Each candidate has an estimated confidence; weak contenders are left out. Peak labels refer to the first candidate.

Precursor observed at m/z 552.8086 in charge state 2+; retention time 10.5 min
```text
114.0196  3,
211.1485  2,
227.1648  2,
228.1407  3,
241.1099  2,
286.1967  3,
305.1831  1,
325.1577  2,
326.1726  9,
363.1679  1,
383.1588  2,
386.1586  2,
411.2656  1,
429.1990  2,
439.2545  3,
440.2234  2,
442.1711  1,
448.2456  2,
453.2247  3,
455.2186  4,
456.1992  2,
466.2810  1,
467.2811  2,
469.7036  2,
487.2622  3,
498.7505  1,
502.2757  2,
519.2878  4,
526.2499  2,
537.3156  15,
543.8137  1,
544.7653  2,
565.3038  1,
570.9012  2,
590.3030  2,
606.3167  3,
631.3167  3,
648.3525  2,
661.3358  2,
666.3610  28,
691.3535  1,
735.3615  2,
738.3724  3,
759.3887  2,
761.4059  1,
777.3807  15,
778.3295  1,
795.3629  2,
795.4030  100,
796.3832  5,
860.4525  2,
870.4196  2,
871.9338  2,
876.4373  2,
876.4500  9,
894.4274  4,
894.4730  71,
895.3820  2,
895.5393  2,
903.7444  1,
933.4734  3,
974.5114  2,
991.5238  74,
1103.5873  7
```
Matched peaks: 466.28 (y3+ +YKR) | 537.32 (y4+ +A) | 666.36 (y5+ +E) | 795.40 (y6+ +E) | 894.47 (y7+ +V) | 991.52 (y8+ +P) | 439.25 (b4+) | 648.35 (y5-H2O+) | 487.26 (y8-H2O++) | 326.17 (int PVE) | 429.20 (int VEEA) | 455.22 (int PVEE) | 526.25 (int PVEEA)
First choice: LPVEEAYKR [99%]
Modifications: none
Molecular formula: C50H81N13O15
Share of listed intensity explained: 70%
Bond coverage: 6 of 8
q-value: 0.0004
Measured neutral mass: 1103.603 Da
Order not fixed by the main ion series: Y7-R9

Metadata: Digest: trypsin. These spectra were measured on timsTOF Pro.